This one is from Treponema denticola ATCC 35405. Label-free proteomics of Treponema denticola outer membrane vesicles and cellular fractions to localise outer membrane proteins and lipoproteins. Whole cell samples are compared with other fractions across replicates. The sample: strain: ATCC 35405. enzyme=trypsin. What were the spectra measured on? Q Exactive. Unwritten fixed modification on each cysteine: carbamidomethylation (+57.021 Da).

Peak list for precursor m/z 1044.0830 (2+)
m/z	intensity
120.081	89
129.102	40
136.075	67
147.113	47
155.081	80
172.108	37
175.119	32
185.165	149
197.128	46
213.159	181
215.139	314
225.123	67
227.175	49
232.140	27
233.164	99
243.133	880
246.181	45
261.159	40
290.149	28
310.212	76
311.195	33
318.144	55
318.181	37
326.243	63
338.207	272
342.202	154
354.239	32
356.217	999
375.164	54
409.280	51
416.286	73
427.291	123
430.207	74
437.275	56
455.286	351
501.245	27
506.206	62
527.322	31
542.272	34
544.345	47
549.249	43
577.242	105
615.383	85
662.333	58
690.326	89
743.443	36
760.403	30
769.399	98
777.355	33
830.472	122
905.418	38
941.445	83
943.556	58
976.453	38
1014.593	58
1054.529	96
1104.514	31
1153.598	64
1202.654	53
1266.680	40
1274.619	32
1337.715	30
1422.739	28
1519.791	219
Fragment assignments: 129.102 (y1-H2O), 136.075 (imm(Y)), 147.113 (y1), 155.081 (PG internal), 185.165 (IV-CO internal), 213.159 (IV internal), 215.139 (a2), 225.123 (b2-H2O), 227.175 (II internal), 243.133 (b2), 246.181 (y2), 310.212 (VIP internal), 318.144 (PGY internal), 326.243 (IIV internal), 338.207 (b3-H2O), 356.217 (b3), 375.164 (PGYG internal), 416.286 (y4), 427.291 (a4), 437.275 (b4-H2O), 455.286 (b4), 506.206 (PGYGM internal), 527.322 (y5-NH3), 544.345 (y5), 577.242 (PGYGMA internal), 615.383 (y6), 743.443 (y7), 760.403 (y15++), 830.472 (y8), 943.556 (y9), 1014.593 (y10), 1202.654 (y12), 1422.739 (y14), 1519.791 (y15)
Matches:
1) EIIVIPGYGMALSQAQGLVK - high, 99%
Modifications: none | Formula: C95H159N23O27S | Calculated monoisotopic mass: 2086.1496 Da | Error: +0.9 ppm | Cleavages seen: 15 of 19 | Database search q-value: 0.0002 | Protein match: proton-translocating NAD(P)(+) transhydrogenase (pntB, Q73NG4) | Organism: Treponema denticola | Measured neutral mass: 2086.151 Da | Order not shown by the fragments: E1-I2, G7-Y8, G9-M10, G17-L18